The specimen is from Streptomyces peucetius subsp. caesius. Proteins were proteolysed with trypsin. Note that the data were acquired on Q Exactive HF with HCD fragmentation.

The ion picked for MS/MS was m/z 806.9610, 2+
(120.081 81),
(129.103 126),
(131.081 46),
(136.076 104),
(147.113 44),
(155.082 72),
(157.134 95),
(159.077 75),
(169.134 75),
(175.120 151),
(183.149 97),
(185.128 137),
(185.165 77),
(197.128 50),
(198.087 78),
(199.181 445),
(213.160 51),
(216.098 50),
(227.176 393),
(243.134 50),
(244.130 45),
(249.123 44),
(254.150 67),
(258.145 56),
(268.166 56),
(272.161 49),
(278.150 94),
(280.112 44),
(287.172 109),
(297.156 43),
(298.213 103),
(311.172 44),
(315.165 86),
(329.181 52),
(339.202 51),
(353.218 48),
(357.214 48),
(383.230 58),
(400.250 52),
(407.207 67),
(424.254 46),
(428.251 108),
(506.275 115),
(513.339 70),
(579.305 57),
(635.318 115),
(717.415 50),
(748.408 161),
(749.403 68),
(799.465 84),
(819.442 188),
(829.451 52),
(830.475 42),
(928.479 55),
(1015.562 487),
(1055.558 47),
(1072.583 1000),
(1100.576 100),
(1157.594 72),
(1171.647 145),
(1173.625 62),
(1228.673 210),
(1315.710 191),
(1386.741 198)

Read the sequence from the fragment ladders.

The precursor sits at m/z 806.9610 with charge 2+, so the neutral mass is 1611.907 Da.

For the y series, read from the C-terminus and start from water plus a proton (19.018):
y1 175.120: +156.102 = R
y3 407.207: +232.087 = a gap that fits M + T (order open)
y4 506.275: +99.068 = V
y5 635.318: +129.043 = E
y6 748.408: +113.090 = L/I
y7 819.442: +71.034 = A
y9 1015.562: +196.120 = a gap that fits P + V (order open)
y10 1072.583: +57.021 = G
y11 1171.647: +99.064 = V
y12 1228.673: +57.026 = G
y13 1315.710: +87.037 = S
y14 1386.741: +71.031 = A
Final y -> MH+: 226.17 = a gap consistent with L/I + L/I

Beginning at a proton (1.007), read the b ions from the N-terminus:
b2 227.176: +226.169 = a gap consistent with L/I + L/I
b3 298.213: +71.037 = A

Sequence with mass gaps: [226.169]ASGVG[196.120]ALEV[232.087]R. Each L may be isoleucine.

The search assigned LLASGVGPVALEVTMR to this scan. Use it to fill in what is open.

The gap of 226.169 is LL, calculated 226.168.
The gap of 196.120 is PV, calculated 196.121.
The gap of 232.087 is TM, calculated 232.088.
The peptide's calculated mass is 1611.902 Da.

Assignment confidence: 99%
Annotation:
m/z 1072.583: y_10
m/z 1015.562: y_9
m/z 199.181: a_2
m/z 227.176: b_2
m/z 1228.673: y_12
m/z 1386.741: y_14
m/z 1315.710: y_13
m/z 819.442: y_7
m/z 748.408: y_6
m/z 175.120: y_1
m/z 1171.647: y_11
m/z 185.128: int. LA
m/z 506.275: y_4
m/z 635.318: y_5
m/z 298.213: b_3
m/z 157.134: int. LA-CO
m/z 315.165: int. ASGV
m/z 198.087: int. ASG-H2O
m/z 169.134: int. PV-CO
m/z 159.077: int. AS
m/z 155.082: int. GP
m/z 254.150: int. VGP
m/z 407.207: y_3
m/z 268.166: int. PVA
m/z 329.181: int. LASG
m/z 197.128: int. PV
m/z 216.098: int. ASG
m/z 243.134: int. LE
m/z 272.161: int. LAS
m/z 353.218: int. VGPV
m/z 1055.558: y_10-NH3
m/z 424.254: b_5-H2O
m/z 131.081: int. AS-CO
m/z 244.130: int. SGV
m/z 311.172: int. GVGP